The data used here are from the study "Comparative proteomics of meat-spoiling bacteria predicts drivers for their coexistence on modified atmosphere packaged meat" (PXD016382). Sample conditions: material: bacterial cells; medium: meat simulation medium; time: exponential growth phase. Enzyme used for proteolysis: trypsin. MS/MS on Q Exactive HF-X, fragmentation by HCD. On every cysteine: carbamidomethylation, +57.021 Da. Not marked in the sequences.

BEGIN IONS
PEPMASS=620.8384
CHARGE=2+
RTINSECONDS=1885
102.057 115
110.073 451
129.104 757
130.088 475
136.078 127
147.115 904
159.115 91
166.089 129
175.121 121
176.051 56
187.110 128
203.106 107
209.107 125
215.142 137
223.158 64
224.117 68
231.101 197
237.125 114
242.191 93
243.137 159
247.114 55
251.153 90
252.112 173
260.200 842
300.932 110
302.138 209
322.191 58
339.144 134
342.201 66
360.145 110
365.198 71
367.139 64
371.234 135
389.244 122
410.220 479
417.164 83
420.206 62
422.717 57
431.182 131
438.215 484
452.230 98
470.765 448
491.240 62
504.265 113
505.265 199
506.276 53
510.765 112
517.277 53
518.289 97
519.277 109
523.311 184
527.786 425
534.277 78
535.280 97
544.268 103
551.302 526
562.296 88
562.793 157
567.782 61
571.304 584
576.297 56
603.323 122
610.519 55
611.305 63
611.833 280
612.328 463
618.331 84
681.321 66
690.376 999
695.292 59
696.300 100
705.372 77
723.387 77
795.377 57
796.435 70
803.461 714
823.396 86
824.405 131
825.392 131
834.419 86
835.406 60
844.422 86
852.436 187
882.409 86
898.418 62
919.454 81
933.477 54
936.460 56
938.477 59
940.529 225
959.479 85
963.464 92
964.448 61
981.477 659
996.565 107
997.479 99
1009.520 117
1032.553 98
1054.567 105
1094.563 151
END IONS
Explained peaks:
690.376 y6
147.115 y1
260.200 y2
129.104 y1-H2O
803.461 y7
981.477 b9
571.304 y10++
551.302 b5
438.215 b4
410.220 a4
130.088 y1-NH3
612.328 parent-NH3++
110.073 imm(H)
470.765 y8++
527.786 y9++
611.833 parent-H2O++
940.529 y8
302.138 int. ATE
231.101 int. TE
852.436 b8
252.112 int. NH
243.137 int. EI
562.793 y10-NH3++
1094.563 b10
215.142 int. EI-CO
371.234 y3-H2O
339.144 int. SNH
431.182 int. ATEE
187.110 b2
389.244 y3
102.057 imm(E)
360.145 int. TEE
519.277 y9-NH3++
203.106 int. TE-CO
1054.567 y9
452.230 int. SNHI
518.289 y4
242.191 y2-H2O
963.464 b9-H2O
159.115 a2
251.153 int. HI
562.296 y10-H2O++
834.419 b8-H2O
534.277 b5-NH3
705.372 b7-H2O
723.387 b7
365.198 int. NHI
224.117 int. NH-CO
223.158 int. HI-CO
420.206 b4-H2O
491.240 b9++
964.448 b9-NH3
835.406 b8-NH3
322.191 int. HIA
Peptide: VSNHIATEEIK
Reliability: firm, 99%
Runners-up: none
Modifications: none
Formula: C53H89N15O19
Precursor error: +13.2 ppm
Intensity explained: 77%
Precursor neutral mass: 1239.662 Da
Order not fixed by the main ion series: A6-T7